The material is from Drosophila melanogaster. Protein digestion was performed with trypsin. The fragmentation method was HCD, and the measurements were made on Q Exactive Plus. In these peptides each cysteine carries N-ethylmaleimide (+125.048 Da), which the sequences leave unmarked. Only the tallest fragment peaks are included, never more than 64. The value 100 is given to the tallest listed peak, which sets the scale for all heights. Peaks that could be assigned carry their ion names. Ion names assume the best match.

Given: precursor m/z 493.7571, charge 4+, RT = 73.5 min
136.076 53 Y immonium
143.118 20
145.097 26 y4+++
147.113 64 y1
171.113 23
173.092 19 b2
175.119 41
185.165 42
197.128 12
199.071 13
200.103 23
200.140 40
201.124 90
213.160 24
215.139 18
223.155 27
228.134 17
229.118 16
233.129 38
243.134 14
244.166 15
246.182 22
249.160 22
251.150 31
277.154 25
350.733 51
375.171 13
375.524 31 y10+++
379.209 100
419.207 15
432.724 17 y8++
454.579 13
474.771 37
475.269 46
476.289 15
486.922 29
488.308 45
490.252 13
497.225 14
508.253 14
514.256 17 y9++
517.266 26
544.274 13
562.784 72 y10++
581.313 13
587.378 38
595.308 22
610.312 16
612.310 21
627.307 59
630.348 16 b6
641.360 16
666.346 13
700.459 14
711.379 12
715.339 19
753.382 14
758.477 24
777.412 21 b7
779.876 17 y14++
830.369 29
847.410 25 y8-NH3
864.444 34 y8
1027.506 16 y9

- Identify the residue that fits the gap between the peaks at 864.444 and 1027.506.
  With a residue mass of 163.063, tyrosine (Y) matches the gap of 163.062.

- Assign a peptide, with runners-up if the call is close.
  TAIKSEFAPYSSEQASKK
Posterior probability: 99%
Other possibilities: none found